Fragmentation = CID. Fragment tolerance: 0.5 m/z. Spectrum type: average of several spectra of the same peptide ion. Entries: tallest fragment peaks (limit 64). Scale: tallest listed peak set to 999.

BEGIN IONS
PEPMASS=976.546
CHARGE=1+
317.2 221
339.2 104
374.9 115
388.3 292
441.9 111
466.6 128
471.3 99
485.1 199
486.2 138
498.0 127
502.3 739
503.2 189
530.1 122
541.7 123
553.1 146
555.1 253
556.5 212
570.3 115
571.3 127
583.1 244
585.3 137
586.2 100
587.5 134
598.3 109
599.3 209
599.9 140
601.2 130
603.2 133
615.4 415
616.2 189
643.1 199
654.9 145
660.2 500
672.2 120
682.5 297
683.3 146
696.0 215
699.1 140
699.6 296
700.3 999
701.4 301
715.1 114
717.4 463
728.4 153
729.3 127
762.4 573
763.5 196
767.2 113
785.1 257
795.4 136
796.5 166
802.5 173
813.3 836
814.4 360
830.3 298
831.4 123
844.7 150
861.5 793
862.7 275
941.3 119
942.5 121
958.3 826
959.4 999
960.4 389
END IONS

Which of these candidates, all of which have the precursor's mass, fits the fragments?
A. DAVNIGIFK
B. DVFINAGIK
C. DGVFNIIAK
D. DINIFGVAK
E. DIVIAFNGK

Which one? B, DVFINAGIK. Matched b and y ions per candidate: 4 for A, 9 for B, 2 for C, 5 for D and 2 for E.

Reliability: confident
Ion assignments: y3 at 317.2, y4 at 388.3, y5 at 502.3, y5 isotope at 503.2, b5-H2O at 571.3, y6 at 615.4, b6 at 660.2, b7-NH3 at 700.3, b7-NH3 isotope at 701.4, b7 at 717.4, y7 at 762.4, y7 isotope at 763.5, y8 at 861.5